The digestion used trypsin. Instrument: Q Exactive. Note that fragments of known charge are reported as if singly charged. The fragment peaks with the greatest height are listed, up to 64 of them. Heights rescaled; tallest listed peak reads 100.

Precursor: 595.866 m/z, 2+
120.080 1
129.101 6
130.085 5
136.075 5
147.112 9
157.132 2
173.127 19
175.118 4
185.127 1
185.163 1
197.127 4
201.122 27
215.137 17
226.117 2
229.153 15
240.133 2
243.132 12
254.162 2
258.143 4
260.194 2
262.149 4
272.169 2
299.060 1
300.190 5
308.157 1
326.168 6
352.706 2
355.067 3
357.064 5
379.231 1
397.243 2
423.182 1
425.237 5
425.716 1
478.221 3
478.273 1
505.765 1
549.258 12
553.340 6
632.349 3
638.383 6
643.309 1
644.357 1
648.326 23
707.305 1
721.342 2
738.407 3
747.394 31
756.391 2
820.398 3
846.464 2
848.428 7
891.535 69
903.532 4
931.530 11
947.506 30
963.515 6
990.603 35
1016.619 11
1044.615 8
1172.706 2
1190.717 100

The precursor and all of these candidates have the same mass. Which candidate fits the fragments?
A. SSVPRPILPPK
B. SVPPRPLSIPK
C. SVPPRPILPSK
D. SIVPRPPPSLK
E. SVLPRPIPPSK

Candidate D, SIVPRPPPSLK.

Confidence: 99%
Interpreted peaks: 129.101 -> y1-H2O, 130.085 -> y1-NH3, 147.112 -> y1, 173.127 -> a2, 201.122 -> b2, 260.194 -> y2, 300.190 -> b3, 379.231 -> b4-H2O, 397.243 -> b4, 553.340 -> b5, 632.349 -> int(PRPPPS), 638.383 -> y6, 891.535 -> y8, 903.532 -> a9, 931.530 -> b9, 990.603 -> y9, 1016.619 -> a10, 1044.615 -> b10, 1190.717 -> precursor